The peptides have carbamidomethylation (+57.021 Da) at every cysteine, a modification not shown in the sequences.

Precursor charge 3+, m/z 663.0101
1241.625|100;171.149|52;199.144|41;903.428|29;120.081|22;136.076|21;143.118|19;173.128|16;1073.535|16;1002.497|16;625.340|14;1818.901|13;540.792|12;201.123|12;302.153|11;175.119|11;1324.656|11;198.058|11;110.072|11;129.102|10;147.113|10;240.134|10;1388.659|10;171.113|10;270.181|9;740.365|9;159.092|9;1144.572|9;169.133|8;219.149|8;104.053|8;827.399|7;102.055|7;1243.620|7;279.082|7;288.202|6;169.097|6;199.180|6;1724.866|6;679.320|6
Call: VVVGLMM[Oxidation]PAAVYDAHELR
Conf.: 80%
Alternatives: VVVGLM[Oxidation]MPAAVYDAHELR (15%)
Localization is not certain.
Protein match: Annexin A4 isoform X1 (anxa4, A0AC58GJ28)
Protein positions: 81-98
Neutral mass: 1986.008 Da
Identified fragments (top candidate): 102.055 is Imm-E, 104.053 is Imm-M, 110.072 is Imm-H, 136.076 is Imm-Y, 143.118 is GL-28 internal, 169.097 is PA internal, 171.113 is GL internal, 171.149 is a2, 175.119 is y1, 199.144 is b2, 240.134 is PAA internal, 270.181 is VGL internal, 279.082 is MM[Oxidation] internal, 288.202 is y2, 302.153 is GLM internal, 625.340 is y5, 740.365 is y6, 903.428 is y7, 1002.497 is y8, 1073.535 is y9, 1144.572 is y10, 1241.625 is y11, 1324.656 is y12-64, 1388.659 is y12, 1724.866 is y16-64

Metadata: Species: Danio rerio. Experimental condition: material: larval heads. Cleavage enzyme: trypsin. Measured on Q Exactive. Fragment m/z values are singly charged equivalents where a charge could be assigned, and as recorded otherwise.